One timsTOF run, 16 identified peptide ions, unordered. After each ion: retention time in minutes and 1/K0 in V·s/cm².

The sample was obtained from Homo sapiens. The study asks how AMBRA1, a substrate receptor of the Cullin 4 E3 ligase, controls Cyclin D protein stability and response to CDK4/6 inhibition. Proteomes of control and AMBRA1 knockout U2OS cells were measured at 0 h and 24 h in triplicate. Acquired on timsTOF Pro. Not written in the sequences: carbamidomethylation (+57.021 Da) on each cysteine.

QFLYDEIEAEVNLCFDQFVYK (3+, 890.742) RT 40.5 min; 1/K0 = 1.097
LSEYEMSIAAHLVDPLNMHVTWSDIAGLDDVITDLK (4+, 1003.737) RT 42.2 min; 1/K0 = 1.029
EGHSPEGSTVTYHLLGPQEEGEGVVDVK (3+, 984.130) RT 20.0 min; 1/K0 = 1.019
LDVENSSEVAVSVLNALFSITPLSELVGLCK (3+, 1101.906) RT 47.2 min; 1/K0 = 1.126
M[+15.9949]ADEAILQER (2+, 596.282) RT 11.5 min; 1/K0 = 0.899
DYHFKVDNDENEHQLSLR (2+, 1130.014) RT 15.7 min; 1/K0 = 1.209
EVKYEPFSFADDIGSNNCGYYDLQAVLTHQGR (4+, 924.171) RT 31.6 min; 1/K0 = 1.048
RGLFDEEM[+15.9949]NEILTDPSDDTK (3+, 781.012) RT 20.9 min; 1/K0 = 0.916
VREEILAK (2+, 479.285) RT 6.1 min; 1/K0 = 0.858
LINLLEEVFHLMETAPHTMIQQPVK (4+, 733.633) RT 44.1 min; 1/K0 = 0.935
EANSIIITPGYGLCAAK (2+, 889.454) RT 22.7 min; 1/K0 = 1.139
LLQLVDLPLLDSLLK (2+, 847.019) RT 43.8 min; 1/K0 = 1.100
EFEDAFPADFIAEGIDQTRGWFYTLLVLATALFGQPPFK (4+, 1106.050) RT 47.4 min; 1/K0 = 1.216
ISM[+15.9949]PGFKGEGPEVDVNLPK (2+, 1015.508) RT 19.8 min; 1/K0 = 1.173
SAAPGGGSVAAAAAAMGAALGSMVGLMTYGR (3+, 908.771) RT 32.2 min; 1/K0 = 1.053
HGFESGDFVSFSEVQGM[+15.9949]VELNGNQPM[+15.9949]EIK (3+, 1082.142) RT 25.8 min; 1/K0 = 1.062